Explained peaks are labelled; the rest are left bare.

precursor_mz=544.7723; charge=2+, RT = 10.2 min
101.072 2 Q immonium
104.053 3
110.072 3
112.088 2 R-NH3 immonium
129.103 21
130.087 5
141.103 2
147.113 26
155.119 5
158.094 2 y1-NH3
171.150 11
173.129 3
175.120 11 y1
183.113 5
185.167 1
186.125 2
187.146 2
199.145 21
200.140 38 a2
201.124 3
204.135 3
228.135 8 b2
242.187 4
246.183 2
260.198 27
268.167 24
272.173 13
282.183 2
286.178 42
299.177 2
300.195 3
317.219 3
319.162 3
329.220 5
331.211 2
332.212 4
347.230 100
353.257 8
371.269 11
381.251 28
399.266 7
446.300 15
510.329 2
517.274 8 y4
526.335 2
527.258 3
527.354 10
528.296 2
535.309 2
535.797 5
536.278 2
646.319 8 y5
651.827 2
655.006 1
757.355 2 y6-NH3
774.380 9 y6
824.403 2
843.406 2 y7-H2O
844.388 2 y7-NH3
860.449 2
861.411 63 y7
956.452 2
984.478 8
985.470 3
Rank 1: NISQENVER, probability 0.99
Modifications: none
Monoisotopic mass: 1087.5258 Da
Intensity explained: 25%
Cleavages seen: 5 of 8
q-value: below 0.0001
From protein: SAM (And some other nucleotide) binding motif:Generic methyltransferase (MMP1179, Q6LY14)
Order not shown by the fragments: N1-I2, N6-E8

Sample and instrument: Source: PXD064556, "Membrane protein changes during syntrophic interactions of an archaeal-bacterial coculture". Species listed for the study: Nitratidesulfovibrio vulgaris str. Hildenborough and Methanococcus maripaludis S2. Experimental condition: material: whole cells; medium: CCMA medium, anaerobic, 37 °C; time: stationary phase. The peptides come from proteins digested with trypsin. Fragmentation was carried out by HCD, with Orbitrap Exploris 480 as the instrument.